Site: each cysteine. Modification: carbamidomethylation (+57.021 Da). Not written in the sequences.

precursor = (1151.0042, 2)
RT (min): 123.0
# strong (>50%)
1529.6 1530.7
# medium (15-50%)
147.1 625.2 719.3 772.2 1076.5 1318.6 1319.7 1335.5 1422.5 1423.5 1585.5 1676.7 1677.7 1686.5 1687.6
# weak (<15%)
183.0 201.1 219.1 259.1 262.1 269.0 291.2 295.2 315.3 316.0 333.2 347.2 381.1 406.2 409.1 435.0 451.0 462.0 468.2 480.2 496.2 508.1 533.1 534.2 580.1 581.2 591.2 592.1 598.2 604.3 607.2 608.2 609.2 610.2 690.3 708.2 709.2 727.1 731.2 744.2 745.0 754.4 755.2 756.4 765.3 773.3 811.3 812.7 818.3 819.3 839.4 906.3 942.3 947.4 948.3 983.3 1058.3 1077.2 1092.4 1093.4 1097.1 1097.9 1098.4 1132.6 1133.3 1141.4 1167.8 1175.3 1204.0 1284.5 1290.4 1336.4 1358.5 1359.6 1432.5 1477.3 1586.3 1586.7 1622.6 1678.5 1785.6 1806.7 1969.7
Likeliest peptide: M[+15.9949]GQYEFPNPEWSEVSEEVK, probability 0.99
Chemical formula: C102H145N23O36S
Calculated mass: 2299.9943 Da
Precursor error: -0.2 ppm
Explained intensity: 41%
Backbone bonds with an ion: 11 of 18
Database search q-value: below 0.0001
Neutral mass: 2299.994 Da
Peaks accounted for: 147.1 y1, 591.2 y5, 690.3 y6, 906.3 y8, 1092.4 y9, 1318.6 y11, 1432.5 y12, 1529.6 y13, 765.3 y13 2+, 1676.7 y14, 333.2 b3, 496.2 b4, 625.2 b5, 772.2 b6, 983.3 b8, 316.0 b3-NH3, 607.2 b5-H2O, 608.2 b5-NH3, 755.2 b6-NH3, 468.2 a4, 744.2 a6, 756.4 b6-NH3 13C, 773.3 b6 13C, 1093.4 y9 13C, 1319.7 y11 13C, 1530.7 y13 13C, 1677.7 y14 13C

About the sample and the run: Biological source: Mus musculus. Proteins were proteolysed with trypsin. MS instrument: Orbitrap Fusion Lumos | fragmentation: HCD. Fragment masses are of low resolution, good to about 0.5 m/z.